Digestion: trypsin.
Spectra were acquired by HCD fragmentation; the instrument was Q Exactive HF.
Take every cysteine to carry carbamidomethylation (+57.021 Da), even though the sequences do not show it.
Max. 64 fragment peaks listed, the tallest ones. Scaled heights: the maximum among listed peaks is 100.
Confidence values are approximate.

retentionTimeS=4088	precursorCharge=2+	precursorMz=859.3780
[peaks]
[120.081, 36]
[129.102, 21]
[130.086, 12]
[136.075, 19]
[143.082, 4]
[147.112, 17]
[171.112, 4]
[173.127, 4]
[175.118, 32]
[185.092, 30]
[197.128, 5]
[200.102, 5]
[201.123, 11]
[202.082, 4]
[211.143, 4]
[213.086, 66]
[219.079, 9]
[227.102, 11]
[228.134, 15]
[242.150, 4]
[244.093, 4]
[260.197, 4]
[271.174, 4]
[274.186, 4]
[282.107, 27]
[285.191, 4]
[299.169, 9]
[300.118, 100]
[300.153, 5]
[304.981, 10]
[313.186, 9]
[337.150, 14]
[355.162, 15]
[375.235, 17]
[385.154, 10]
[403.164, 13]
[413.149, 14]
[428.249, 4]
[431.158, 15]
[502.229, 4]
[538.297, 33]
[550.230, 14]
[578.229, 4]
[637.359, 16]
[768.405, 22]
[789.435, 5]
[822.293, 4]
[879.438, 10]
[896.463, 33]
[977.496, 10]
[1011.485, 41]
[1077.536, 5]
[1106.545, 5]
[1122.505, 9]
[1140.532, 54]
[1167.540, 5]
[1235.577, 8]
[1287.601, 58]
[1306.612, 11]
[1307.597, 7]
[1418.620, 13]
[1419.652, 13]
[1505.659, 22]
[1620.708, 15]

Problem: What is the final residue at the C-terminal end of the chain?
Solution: Arginine, R.

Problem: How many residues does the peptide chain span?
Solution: The peptide is 14 residues long.

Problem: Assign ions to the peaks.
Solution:
m/z 120.081: F immonium
m/z 136.075: Y immonium
m/z 173.127: int. TV-CO
m/z 175.118: y1
m/z 185.092: a2
m/z 201.123: int. TV
m/z 213.086: b2
m/z 219.079: int. SM
m/z 244.093: int. DQ
m/z 274.186: y2
m/z 282.107: b3-H2O
m/z 300.118: b3
m/z 375.235: y3
m/z 403.164: a4
m/z 413.149: b4-H2O
m/z 431.158: b4
m/z 538.297: y4
m/z 550.230: a5
m/z 578.229: b5
m/z 637.359: y5
m/z 768.405: y6
m/z 822.293: b7
m/z 879.438: y7-NH3
m/z 896.463: y7
m/z 1011.485: y8
m/z 1140.532: y9
m/z 1287.601: y10
m/z 1505.659: y12
m/z 1620.708: y13

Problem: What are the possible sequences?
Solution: PDSMFEDQMVYTVR
Estimated probability: 99%

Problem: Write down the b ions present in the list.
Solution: b2, b3, b4, b5 and b7.

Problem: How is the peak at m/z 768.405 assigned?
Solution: That's y6 at m/z 768.405, in other words the last 6 residues (MVYTVR), charge 1+.